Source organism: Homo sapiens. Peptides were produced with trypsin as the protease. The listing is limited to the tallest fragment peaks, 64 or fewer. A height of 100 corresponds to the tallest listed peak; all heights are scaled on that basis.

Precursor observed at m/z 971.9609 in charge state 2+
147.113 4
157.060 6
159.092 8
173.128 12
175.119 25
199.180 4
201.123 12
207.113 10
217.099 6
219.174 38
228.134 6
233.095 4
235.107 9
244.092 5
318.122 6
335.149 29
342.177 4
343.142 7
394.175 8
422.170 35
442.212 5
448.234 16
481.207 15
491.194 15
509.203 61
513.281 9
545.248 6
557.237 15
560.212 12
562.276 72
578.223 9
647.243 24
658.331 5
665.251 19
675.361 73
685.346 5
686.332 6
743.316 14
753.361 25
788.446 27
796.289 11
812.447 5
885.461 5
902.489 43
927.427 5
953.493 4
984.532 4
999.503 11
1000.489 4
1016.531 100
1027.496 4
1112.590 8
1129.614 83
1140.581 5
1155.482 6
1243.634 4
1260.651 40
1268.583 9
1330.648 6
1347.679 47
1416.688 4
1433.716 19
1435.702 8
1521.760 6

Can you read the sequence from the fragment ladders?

With m/z 971.9609 and charge 2+, the precursor has a neutral mass of 1941.907 Da.

Reading the y ions from the C-terminus, with water plus a proton (19.018) as the start:
y1 175.119: +156.101 = R
y2 335.149: +160.030 = C(+57.02)
y3 448.234: +113.085 = L/I
y4 562.276: +114.042 = N
y5 675.361: +113.085 = L/I
y6 788.446: +113.085 = L/I
y7 902.489: +114.043 = N
y8 1016.531: +114.042 = N
y9 1129.614: +113.083 = L/I
y10 1260.651: +131.037 = M
y11 1347.679: +87.028 = S
y13 1521.760: +174.081 = a mass that would fit S + S
What is left from the last y ion to MH+: 421.15 = a gap, not read here

b ladder, read from the N-terminal end, beginning with a proton (1.007):
b(n) 422.170: +421.163 = a gap, not read here
b(n) 509.203: +87.033 = S
b(n) 1155.482: +646.279 = a gap, not read here

Across the two ladders, b 509.203 to the complement of y 1347.679: 87.04 = S

That gives [421.163]SSSMLNNLLNLC[Carbamidomethyl]R; these steps do not settle the rest. L stands for leucine or isoleucine, which have the same mass.

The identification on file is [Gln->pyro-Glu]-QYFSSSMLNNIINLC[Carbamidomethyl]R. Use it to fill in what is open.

Gap 421.163 -> [Gln->pyro-Glu]-QYF (421.164)
The peptide's calculated mass is 1941.908 Da.

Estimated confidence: 0.99
Peaks accounted for: 175.119 [y1], 335.149 [y2], 448.234 [y3], 562.276 [y4], 675.361 [y5], 788.446 [y6], 902.489 [y7], 1016.531 [y8], 1129.614 [y9], 1260.651 [y10], 1347.679 [y11], 1521.760 [y13], 422.170 [b3], 509.203 [b4], 1155.482 [b10], 318.122 [y2-NH3], 545.248 [y4-NH3], 658.331 [y5-NH3], 885.461 [y7-NH3], 999.503 [y8-NH3], 1112.590 [y9-NH3], 1243.634 [y10-NH3], 1330.648 [y11-NH3], 491.194 [b4-H2O], 578.223 [b5-H2O], 665.251 [b6-H2O], 796.289 [b7-H2O], 394.175 [a3], 481.207 [a4], 207.113 [internal FS-CO], 228.134 [internal LN], 235.107 [internal FS], 342.177 [internal LNN]